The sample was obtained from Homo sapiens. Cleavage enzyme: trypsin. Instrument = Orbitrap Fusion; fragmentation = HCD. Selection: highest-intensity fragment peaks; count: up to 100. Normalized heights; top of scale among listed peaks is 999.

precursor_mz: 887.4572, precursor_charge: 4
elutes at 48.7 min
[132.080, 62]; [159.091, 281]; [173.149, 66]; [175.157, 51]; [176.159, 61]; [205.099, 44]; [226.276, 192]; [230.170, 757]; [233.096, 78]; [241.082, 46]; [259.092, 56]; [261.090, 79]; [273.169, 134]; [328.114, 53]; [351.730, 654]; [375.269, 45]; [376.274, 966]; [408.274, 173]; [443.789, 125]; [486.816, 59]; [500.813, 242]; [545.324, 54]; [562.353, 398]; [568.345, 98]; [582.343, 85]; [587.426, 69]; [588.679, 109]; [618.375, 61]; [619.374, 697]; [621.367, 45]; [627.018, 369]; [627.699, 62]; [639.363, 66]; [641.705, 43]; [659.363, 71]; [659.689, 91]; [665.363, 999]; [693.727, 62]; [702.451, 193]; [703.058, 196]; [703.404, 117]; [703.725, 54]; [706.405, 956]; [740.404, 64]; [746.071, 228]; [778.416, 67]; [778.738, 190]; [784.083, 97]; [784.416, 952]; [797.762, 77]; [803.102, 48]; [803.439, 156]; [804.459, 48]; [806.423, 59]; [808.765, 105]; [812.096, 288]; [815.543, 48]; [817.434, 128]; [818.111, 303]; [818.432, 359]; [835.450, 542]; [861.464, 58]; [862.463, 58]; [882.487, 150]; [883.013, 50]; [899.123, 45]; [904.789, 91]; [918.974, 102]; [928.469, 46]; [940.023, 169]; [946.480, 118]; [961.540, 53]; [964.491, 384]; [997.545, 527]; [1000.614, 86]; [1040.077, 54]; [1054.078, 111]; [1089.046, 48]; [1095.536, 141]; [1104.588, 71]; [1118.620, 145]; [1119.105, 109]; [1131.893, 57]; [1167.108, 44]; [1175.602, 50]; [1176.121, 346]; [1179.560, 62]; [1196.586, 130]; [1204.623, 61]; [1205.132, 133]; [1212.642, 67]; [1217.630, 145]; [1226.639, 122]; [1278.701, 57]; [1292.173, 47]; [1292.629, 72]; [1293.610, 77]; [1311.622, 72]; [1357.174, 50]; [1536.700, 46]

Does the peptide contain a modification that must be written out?
Yes, it bears a TMT 6/10/11-plex tag on the N-terminus, a TMT 6/10/11-plex tag on K1, a TMT 6/10/11-plex tag on K8 and a TMT 6/10/11-plex tag on K22.

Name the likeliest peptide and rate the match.
[TMT6plex]-K[TMT6plex]DIANYNK[TMT6plex]EDDIEDTMEESGWK[TMT6plex] - 99%

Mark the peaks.
- 159.091: immonium W
- 205.099: internal TM-CO
- 230.170: cleaved tag
- 233.096: internal TM
- 241.082: internal EE-H2O
- 259.092: internal EE
- 261.090: internal ME
- 273.169: y2-NH3(2+)
- 351.730: b2(2+)
- 376.274: y1
- 408.274: b3(2+)
- 443.789: b4(2+)
- 500.813: b5(2+)
- 545.324: y2-NH3
- 562.353: y2
- 582.343: b6(2+)
- 587.426: b1
- 588.679: b9(3+)
- 619.374: y3
- 627.018: b10(3+)
- 639.363: b7(2+)
- 665.363: b11(3+)
- 702.451: b2
- 703.058: b12(3+)
- 706.405: y4
- 746.071: b13(3+)
- 784.416: b14(3+)
- 815.543: b3
- 817.434: y5-H2O
- 818.432: y5-NH3
- 835.450: y5
- 904.789: b17(3+)
- 940.023: b10(2+)
- 946.480: y6-H2O
- 964.491: y6
- 997.545: b11(2+)
- 1000.614: b5
- 1054.078: b12(2+)
- 1095.536: y7
- 1118.620: b13(2+)
- 1167.108: b14-H2O(2+)
- 1176.121: b14(2+)
- 1179.560: y8-NH3
- 1196.586: y8
- 1217.630: b15-H2O(2+)
- 1226.639: b15(2+)
- 1292.173: b16(2+)
- 1293.610: y9-H2O
- 1311.622: y9
- 1536.700: y11-NH3

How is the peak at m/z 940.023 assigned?
For m/z 940.023, the assignment is b10(2+): the first 10 residues (KDIANYNKED), charge 2+.